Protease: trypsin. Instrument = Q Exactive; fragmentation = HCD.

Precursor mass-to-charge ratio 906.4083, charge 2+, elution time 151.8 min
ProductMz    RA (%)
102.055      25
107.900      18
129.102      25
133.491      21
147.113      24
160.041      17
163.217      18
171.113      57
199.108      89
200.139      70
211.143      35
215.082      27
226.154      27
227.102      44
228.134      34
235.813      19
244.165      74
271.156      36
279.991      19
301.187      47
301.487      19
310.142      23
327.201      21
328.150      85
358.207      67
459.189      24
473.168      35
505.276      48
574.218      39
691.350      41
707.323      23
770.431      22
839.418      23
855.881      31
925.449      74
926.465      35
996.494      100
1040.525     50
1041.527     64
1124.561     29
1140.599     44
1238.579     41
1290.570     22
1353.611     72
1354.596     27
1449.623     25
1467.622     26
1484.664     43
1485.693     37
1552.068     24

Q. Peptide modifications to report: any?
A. No modifications to list.

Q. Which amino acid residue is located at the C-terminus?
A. Lysine (K)

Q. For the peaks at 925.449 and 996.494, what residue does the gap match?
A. With a residue mass of 71.037, alanine (A) matches the gap of 71.045.

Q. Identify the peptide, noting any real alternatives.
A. TPEMDNQASFWFGGPK
Chance of being right: 0.99
Next best: none

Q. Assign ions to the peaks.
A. 996.494 -> y9 | 199.108 -> b2 | 328.150 -> b3 | 244.165 -> y2 | 925.449 -> y8 | 1353.611 -> y12 | 358.207 -> y4 | 171.113 -> a2 | 505.276 -> y5 | 301.187 -> y3 | 227.102 -> int PE | 1484.664 -> y13 | 1238.579 -> y11 | 691.350 -> y6 | 574.218 -> b5 | 473.168 -> int PEMD | 855.881 -> y15++ | 1124.561 -> y10 | 226.154 -> y2-H2O | 1467.622 -> y13-NH3 | 129.102 -> y1-H2O | 102.055 -> immonium E | 459.189 -> b4 | 147.113 -> y1 | 310.142 -> b3-H2O